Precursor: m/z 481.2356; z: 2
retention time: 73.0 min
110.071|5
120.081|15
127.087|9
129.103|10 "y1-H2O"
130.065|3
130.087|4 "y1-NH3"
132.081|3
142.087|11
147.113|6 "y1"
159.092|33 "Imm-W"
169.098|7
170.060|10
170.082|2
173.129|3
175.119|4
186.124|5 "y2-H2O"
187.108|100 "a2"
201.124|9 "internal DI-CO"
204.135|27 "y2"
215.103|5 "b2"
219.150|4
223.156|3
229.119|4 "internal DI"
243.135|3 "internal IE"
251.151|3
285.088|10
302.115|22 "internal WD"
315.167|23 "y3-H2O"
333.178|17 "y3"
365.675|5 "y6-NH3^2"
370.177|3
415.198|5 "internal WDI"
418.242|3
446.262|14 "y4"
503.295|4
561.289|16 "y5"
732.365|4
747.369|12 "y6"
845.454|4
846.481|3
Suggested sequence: DVWDIEGK, confident
Mods: none
Chemical formula: C43H64N10O15
Monoisotopic mass: 960.4553 Da
Precursor error: +1.4 ppm
Intensity explained: 74%
Backbone bonds with an ion: 6 of 7
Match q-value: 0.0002
Protein's organism: Fusobacterium nucleatum
Observed mass: 960.457 Da

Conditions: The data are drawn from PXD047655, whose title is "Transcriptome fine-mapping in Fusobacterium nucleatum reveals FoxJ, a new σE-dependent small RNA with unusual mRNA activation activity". Taxonomy: Fusobacterium nucleatum subsp. nucleatum ATCC 23726. Conditions of this sample: strain: ATCC 23726; material: cells; genome: NZ_CP028109.1. Proteins were subjected to digestion with trypsin. The peptide ions were fragmented by HCD; the mass spectrometer was Orbitrap Fusion.